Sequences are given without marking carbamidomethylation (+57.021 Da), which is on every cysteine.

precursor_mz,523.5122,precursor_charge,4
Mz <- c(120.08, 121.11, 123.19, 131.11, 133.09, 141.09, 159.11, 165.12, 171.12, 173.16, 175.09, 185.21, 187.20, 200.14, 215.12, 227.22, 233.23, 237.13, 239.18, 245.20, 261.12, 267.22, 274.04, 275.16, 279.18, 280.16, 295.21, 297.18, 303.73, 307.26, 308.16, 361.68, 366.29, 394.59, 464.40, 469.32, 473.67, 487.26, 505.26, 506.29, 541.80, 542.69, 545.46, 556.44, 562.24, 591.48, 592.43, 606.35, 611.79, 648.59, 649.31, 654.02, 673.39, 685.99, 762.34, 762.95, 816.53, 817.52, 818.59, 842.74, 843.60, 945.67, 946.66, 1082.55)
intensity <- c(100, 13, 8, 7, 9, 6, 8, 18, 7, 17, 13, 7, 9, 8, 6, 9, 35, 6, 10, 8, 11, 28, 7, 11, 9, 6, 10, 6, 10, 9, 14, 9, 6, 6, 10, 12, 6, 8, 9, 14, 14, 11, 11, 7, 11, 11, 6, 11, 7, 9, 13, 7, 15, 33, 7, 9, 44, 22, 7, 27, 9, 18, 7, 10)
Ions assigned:
- 175.09: y1
- 469.32: y3
- 606.35: y4
- 303.73: y4 2+
- 816.53: y6
- 945.67: y7
- 1082.55: y8
- 361.68: y8 3+
- 591.48: y9 2+
- 649.31: y10 2+
- 762.34: y12 2+
- 842.74: y13 2+
- 562.24: y13 3+
- 261.12: b2
- 505.26: b8 2+
- 233.23: a2
- 541.80: y8 2+ or b13 3+
- 120.08: immonium F
- 817.52: y6 isotope
- 946.66: y7 isotope
Call: IFFCNIDVHEPLHFFR (0.99)
Modifications: only the fixed ones; Molecular formula: C100H139N25O23S; Precursor mass error: +0.0 ppm; Explained intensity: 47%; Bond coverage: 11 of 15; Protein: Glucose-6-phosphate 1-dehydrogenase (zwf, P57405); Position in protein: 85-100; Stretches of unproven order: I1-F2, N5-I6, P11-L12

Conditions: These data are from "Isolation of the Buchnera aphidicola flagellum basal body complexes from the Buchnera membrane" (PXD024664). Species: Buchnera aphidicola str. APS (Acyrthosiphon pisum). Conditions of this sample: strain: APS (symbiont of Acyrthosiphon pisum); material: Buchnera cells isolated from pea aphids; host: Acyrthosiphon pisum line LSR1, 4th instar. Proteolysis: trypsin. MS instrument: Orbitrap Fusion. Low-resolution MS/MS; allow 0.5 m/z on fragment masses.